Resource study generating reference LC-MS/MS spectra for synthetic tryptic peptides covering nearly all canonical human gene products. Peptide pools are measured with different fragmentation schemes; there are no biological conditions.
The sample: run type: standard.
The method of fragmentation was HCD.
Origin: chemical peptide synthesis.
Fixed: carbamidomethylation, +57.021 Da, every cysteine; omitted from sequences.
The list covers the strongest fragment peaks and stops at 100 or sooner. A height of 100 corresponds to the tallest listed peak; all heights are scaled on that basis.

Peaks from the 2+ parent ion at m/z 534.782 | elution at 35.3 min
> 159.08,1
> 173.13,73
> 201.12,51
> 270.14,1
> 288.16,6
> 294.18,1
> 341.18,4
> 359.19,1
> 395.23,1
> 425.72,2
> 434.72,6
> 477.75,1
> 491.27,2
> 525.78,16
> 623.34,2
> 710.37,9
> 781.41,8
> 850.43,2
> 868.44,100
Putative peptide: SISASDLTFK, 99%
Modifications: none
Calculated monoisotopic mass: 1067.5499 Da
Matched intensity: 100%
Bonds covered: 7 of 9
Neutral mass: 1067.549 Da
Order not fixed by the main ion series: D6-L7, F9-K10
Peaks accounted for: 159.08 [int. SA] | 173.13 [a_2] | 201.12 [b_2] | 270.14 [b_3-18] | 288.16 [b_3] | 294.18 [y_2] | 341.18 [b_4-18] | 359.19 [b_4] | 395.23 [y_3] | 425.72 [y_8-18^2+] | 434.72 [y_8^2+] | 491.27 [y_9^2+] | 525.78 [precursor-18^2+] | 623.34 [y_5] | 710.37 [y_6] | 781.41 [y_7] | 850.43 [y_8-18] | 868.44 [y_8]